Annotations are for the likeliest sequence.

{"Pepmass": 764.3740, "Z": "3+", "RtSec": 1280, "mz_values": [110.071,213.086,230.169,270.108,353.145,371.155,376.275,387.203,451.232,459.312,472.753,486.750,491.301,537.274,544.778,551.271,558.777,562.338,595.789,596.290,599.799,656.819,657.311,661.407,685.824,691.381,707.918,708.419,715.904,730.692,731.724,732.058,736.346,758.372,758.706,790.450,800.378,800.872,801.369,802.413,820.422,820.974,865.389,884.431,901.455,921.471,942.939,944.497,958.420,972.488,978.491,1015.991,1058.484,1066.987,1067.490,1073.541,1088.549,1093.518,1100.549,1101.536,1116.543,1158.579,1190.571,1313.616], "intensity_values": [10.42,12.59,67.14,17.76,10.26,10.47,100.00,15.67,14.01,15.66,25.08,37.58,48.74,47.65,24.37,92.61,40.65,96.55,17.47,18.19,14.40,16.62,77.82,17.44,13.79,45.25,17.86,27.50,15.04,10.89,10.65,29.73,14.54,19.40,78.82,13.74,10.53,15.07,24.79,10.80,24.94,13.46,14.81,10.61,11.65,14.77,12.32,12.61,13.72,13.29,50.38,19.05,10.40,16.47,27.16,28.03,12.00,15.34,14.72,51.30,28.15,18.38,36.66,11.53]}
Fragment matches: 376.275 -> y1 | 491.301 -> y2 | 562.338 -> y3 | 691.381 -> y4 | 820.422 -> y5 | 921.471 -> y6 | 978.491 -> y7 | 1093.518 -> y8 | 1190.571 -> y9 | 595.789 -> y9^2 | 387.203 -> b4^2 | 901.455 -> b5 | 451.232 -> b5^2 | 972.488 -> b6 | 486.750 -> b6^2 | 1101.536 -> b7 | 551.271 -> b7^2 | 599.799 -> b8^2 | 1313.616 -> b9 | 657.311 -> b9^2 | 685.824 -> b10^2 | 736.346 -> b11^2 | 800.872 -> b12^2 | 865.389 -> b13^2 | 958.420 -> b15^2 | 802.413 -> y5-H2O | 884.431 -> b5-NH3 | 944.497 -> a6 | 1073.541 -> a7 | 758.372 -> precursor-H2O^3 | 213.086 -> int(PD) | 270.108 -> int(PDG) | 371.155 -> int(PDGT) | 230.169 -> intact tag | 596.290 -> y9^2 iso1 | 801.369 -> b12^2 iso1
Leading candidate: (tmt)-Q(deam)REEQAEPDGTEEADK(tmt)
Match confidence: 90%
Elemental formula: C88[13C]8H153N23[15N]2O39
Theoretical neutral mass: 2290.0967 Da
Share of listed intensity explained: 65%
Backbone bonds with an ion: 12 of 15
Protein: Myosin-7 (Myh7, Q91Z83)
Precursor neutral mass: 2290.100 Da
Stretches of unproven order: Q1-E4

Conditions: Sample from Mus musculus. Conditions of this sample: strain: C57BL/6J; material: quadriceps muscle; extract: TiO2 phosphopeptide enrichment (acetyl-lysine flow-through); sex: female; mixed groups: young, aged, aged + Corylin, pooled reference. The digesting enzyme was trypsin. Source instrument: Orbitrap Fusion Lumos.